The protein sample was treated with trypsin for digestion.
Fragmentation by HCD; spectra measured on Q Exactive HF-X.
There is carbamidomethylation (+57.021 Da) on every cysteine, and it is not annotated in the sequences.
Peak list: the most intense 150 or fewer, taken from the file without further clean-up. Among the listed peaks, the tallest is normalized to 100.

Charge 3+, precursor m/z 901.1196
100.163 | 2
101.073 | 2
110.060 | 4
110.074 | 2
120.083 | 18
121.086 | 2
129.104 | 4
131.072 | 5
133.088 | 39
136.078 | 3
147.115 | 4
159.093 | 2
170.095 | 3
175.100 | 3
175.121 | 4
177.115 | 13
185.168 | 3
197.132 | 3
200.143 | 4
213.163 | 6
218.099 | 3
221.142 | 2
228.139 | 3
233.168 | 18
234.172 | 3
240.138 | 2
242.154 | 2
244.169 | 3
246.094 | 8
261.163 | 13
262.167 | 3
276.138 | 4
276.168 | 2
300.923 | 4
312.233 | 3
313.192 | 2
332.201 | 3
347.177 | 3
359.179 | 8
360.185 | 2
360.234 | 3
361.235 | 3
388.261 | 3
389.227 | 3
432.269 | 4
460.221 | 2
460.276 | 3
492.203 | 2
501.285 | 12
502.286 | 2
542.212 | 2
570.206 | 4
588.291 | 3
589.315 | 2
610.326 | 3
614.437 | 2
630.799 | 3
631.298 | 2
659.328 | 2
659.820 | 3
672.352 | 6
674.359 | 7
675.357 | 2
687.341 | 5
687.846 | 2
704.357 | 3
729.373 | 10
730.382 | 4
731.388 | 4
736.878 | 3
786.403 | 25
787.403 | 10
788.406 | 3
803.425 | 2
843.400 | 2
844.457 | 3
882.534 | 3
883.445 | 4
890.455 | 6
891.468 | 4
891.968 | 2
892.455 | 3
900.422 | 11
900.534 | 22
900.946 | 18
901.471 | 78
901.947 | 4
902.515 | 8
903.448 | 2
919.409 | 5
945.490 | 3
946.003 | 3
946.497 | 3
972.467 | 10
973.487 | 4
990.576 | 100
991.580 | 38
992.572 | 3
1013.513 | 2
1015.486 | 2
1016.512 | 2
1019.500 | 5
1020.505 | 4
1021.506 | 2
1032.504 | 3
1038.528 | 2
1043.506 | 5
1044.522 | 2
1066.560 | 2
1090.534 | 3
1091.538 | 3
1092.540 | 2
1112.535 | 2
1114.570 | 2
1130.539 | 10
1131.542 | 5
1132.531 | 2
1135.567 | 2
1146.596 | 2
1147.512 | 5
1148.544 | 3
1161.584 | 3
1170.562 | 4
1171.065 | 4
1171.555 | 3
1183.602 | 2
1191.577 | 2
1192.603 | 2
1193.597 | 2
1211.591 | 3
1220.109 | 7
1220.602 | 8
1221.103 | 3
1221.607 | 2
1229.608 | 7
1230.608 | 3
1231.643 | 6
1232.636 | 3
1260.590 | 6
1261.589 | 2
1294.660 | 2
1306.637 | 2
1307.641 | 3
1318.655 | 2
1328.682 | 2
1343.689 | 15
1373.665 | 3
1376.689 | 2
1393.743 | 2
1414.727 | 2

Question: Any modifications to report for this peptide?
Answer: No, none.

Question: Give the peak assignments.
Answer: y1 = 175.121 | y2 = 276.168 | y4 = 501.285 | y6 = 729.373 | y7 = 786.403 | y9 = 972.467 | y10 = 1043.506 | y11 = 1130.539 | y12 = 1229.608 | y13 = 1328.682 | y18(2+) = 892.455 | b2 = 246.094 | b3 = 359.179 | b4 = 460.221 | b6 = 588.291 | b7 = 659.328 | b12 = 1147.512 | b13 = 1260.590 | b14 = 1373.665 | y11-H2O = 1112.535 | y12-H2O = 1211.591 | y20-NH3(2+) = 1013.513 | y25-NH3(2+) = 1220.109 | a2 = 218.099 | internal GGI = 228.139 | internal LVV = 312.233 | immonium Q = 101.073 | b3 13C = 360.185 | y4 13C = 502.286 | y6 13C = 730.382 | y7 13C = 787.403 | y7 13C2 = 788.406 | y11 13C = 1131.542 | y25-NH3(2+) 13C = 1220.602 | y25-NH3(2+) 13C2 = 1221.103 | y25-NH3(2+) 13C3 = 1221.607 | y12 13C = 1230.608 | b13 13C = 1261.589

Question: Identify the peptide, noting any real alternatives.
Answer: NMITGAAQMDGGILVVSAADGPMPQTR
Certainty: 0.99

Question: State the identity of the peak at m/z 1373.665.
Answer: Identity of m/z 1373.665: b14 - the first 14 residues (NMITGAAQMDGGIL), charge 1+.

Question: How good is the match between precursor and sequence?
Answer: From the calculated m/z, 901.1084, an error of +12.4 ppm follows.

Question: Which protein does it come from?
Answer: Elongation factor Tu (tuf, A0A1D2KGU1, Brochothrix thermosphacta), residues 91 to 117.

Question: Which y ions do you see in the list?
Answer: y1, y2, y4, y6, y7, y9, y10, y11, y12, y13 and y18.